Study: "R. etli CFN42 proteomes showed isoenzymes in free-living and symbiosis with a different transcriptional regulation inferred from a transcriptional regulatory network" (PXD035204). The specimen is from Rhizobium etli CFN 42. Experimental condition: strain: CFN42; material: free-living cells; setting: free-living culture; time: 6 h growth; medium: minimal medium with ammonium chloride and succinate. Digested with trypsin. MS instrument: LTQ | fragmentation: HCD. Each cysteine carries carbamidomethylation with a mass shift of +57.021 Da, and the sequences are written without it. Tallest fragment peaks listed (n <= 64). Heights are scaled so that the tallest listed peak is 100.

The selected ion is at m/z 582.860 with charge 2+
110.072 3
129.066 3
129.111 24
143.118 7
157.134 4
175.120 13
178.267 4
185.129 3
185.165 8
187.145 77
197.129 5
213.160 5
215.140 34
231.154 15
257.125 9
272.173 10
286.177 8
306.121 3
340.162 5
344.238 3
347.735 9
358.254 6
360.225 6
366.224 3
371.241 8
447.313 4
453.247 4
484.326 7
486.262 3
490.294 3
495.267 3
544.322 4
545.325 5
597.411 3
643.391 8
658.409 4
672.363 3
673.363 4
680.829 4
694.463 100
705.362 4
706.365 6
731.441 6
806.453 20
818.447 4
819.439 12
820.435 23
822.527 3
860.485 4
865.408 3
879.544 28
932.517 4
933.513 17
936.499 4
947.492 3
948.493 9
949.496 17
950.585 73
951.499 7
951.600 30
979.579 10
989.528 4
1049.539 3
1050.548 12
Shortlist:
- TIAGQPIIVPR | near certain
Modifications: none
Monoisotopic mass: 1163.7026 Da
Explained intensity: 56%
Bond coverage: 9 of 10
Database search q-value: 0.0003
Source protein: Hypothetical conserved protein (RHE_PD00276, Q8KLF9)
Protein's organism: Rhizobium etli
Observed mass: 1163.705 Da
What each peak is:
110.072 3 ?
129.066 3 internal-AG
129.111 24 ?
143.118 7 ?
157.134 4 internal-IA-CO
175.120 13 y1
178.267 4 ?
185.129 3 internal-IA
185.165 8 internal-IV-CO
187.145 77 a2
197.129 5 b2-H2O
213.160 5 internal-IV
215.140 34 b2
231.154 15 ?
257.125 9 internal-AGQ
272.173 10 y2
286.177 8 b3
306.121 3 ?
340.162 5 ?
344.238 3 ?
347.735 9 y6(2+)
358.254 6 ?
360.225 6 ?
366.224 3 ?
371.241 8 y3
447.313 4 ?
453.247 4 b5-H2O
484.326 7 y4
486.262 3 ?
490.294 3 ?
495.267 3 ?
544.322 4 ?
545.325 5 ?
597.411 3 y5
643.391 8 ?
658.409 4 ?
672.363 3 ?
673.363 4 ?
680.829 4 ?
694.463 100 y6
705.362 4 ?
706.365 6 ?
731.441 6 ?
806.453 20 ?
818.447 4 ?
819.439 12 ?
820.435 23 ?
822.527 3 y7
860.485 4 ?
865.408 3 ?
879.544 28 y8
932.517 4 ?
933.513 17 ?
936.499 4 ?
947.492 3 ?
948.493 9 ?
949.496 17 ?
950.585 73 y9
951.499 7 ?
951.600 30 ?
979.579 10 ?
989.528 4 ?
1049.539 3 ?
1050.548 12 ?